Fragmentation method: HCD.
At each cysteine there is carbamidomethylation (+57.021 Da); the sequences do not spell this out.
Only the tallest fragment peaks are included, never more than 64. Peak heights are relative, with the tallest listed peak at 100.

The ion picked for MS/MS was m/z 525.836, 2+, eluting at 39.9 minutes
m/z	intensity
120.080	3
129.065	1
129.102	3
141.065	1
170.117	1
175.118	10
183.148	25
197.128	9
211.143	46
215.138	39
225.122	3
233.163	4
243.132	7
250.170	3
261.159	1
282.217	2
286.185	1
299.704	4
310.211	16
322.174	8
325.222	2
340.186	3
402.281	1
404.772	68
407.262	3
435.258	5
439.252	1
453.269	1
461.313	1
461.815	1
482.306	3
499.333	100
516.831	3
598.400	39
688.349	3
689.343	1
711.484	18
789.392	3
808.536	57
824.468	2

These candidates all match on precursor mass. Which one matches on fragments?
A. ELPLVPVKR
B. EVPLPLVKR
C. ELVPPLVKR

Option A, ELPLVPVKR. How many b and y ions match? 13 for A, 4 for B and 7 for C.

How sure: 0.99
Peaks accounted for:
175.118,y1
183.148,internal LP-28
197.128,internal VP
211.143,internal LP
215.138,a2
225.122,b2-18
243.132,b2
250.170,y4^2+
286.185,y2-17
299.704,y5^2+
310.211,internal PLV
322.174,b3-18
325.222,internal PVK
340.186,b3
402.281,y3
404.772,y7^2+
407.262,internal PLVP
435.258,b4-18
453.269,b4
461.313,y8^2+
461.815,y8^2+ M+1
482.306,y4-17
499.333,y4
516.831,parent-18^2+
598.400,y5
711.484,y6
808.536,y7